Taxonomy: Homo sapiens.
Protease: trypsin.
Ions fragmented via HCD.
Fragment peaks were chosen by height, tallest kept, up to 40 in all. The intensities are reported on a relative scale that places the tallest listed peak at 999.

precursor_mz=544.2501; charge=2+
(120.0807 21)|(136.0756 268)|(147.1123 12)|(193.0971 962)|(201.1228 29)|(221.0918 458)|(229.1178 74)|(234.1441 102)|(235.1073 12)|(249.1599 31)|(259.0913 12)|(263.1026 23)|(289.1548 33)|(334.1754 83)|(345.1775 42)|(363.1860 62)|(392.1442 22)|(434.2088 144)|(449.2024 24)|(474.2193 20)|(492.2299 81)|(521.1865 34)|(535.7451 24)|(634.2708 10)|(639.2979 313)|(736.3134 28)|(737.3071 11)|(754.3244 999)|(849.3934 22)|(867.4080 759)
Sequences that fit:
1. GYIDFEESK (0.99)
PTMs: none; Mass error: -1.2 ppm; Share of listed intensity explained: 98%; Bond coverage: 7 of 8; Neutral mass: 1086.486 Da; Order not shown by the fragments: G1-Y2
Annotation: 120.0807 is Imm-F | 136.0756 is Imm-Y | 147.1123 is y1 | 193.0971 is a2 | 201.1228 is internal-ID-CO | 221.0918 is b2 | 229.1178 is internal-ID | 234.1441 is y2 | 235.1073 is internal-DF-CO | 259.0913 is internal-EE | 263.1026 is internal-DF | 334.1754 is b3 | 345.1775 is y3-H2O | 363.1860 is y3 | 392.1442 is internal-DFE | 434.2088 is y7 2+ | 449.2024 is b4 | 474.2193 is y4-H2O | 492.2299 is y4 | 521.1865 is internal-DFEE | 639.2979 is y5 | 736.3134 is y6-H2O | 754.3244 is y6 | 849.3934 is y7-H2O | 867.4080 is y7